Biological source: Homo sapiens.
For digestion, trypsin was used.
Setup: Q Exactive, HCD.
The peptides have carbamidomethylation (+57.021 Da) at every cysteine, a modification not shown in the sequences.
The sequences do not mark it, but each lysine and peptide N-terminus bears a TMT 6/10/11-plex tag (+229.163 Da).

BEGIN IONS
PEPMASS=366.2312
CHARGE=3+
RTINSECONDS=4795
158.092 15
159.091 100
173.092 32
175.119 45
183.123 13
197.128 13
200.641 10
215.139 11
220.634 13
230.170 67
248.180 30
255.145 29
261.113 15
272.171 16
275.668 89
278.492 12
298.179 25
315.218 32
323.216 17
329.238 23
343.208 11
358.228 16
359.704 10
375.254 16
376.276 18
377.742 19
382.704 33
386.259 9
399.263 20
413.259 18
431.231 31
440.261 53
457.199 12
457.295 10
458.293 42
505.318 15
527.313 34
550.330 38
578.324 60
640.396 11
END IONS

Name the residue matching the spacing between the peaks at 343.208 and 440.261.
Measured gap 97.053 versus residue mass 97.053: a match to proline (P).

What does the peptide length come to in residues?
8 residues.

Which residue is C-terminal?
Arginine [R].

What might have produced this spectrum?
RTGIPAPR - 98%

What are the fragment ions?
{"158.092": "y1-NH3+", "175.119": "y1+", "220.634": "y4++", "230.170": "intact tag", "255.145": "y2-NH3+", "272.171": "y2+", "343.208": "y3+", "377.742": "b5++", "413.259": "b6++", "440.261": "y4+", "527.313": "b3-NH3+", "640.396": "b4-NH3+"}

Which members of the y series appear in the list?
y1, y2, y3 and y4.